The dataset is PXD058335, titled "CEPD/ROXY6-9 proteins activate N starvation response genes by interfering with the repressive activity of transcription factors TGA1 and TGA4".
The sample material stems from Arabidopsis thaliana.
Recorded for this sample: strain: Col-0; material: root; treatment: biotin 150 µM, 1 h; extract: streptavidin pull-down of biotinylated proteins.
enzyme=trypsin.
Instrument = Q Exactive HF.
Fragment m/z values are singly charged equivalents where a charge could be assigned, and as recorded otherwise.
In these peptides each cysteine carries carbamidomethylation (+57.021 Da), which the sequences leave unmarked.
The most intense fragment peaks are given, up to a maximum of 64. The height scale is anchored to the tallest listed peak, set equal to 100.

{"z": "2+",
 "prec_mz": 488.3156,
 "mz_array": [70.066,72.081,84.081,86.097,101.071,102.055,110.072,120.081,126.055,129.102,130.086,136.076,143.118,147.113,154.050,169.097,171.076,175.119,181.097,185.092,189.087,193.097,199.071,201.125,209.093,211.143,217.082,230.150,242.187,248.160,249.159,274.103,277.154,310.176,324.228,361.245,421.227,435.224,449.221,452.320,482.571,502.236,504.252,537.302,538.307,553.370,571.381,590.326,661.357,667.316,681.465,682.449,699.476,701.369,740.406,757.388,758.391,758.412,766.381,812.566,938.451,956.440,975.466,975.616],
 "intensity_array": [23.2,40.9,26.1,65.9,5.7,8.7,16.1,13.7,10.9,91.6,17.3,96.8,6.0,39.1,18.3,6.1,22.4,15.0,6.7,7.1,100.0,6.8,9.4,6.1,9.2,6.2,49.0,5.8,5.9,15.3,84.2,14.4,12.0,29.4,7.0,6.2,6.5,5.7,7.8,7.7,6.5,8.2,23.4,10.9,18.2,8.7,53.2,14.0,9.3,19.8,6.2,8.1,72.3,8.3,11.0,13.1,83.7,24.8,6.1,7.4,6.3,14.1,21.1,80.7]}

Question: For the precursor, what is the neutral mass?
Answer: The m/z less the proton mass (1.00728), all multiplied by 2, is 974.617 Da.

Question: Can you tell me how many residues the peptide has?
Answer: A total of 8 residues.

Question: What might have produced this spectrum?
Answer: YIKPLLTK
Reliability: firm
Other candidates: none

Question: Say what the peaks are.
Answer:
mz,ion
70.066,P immonium
84.081,K-NH3 immonium
86.097,L/I immonium
129.102,y(1)-H2O
130.086,y(1)-NH3
136.076,Y immonium
147.113,y(1)
230.150,y(2)-H2O
248.160,y(2)
249.159,a(2)
277.154,b(2)
324.228,internal-PLL
361.245,y(3)
452.320,internal-IKPL
553.370,y(5)-H2O
571.381,y(5)
681.465,y(6)-H2O
682.449,y(6)-NH3
699.476,y(6)
812.566,y(7)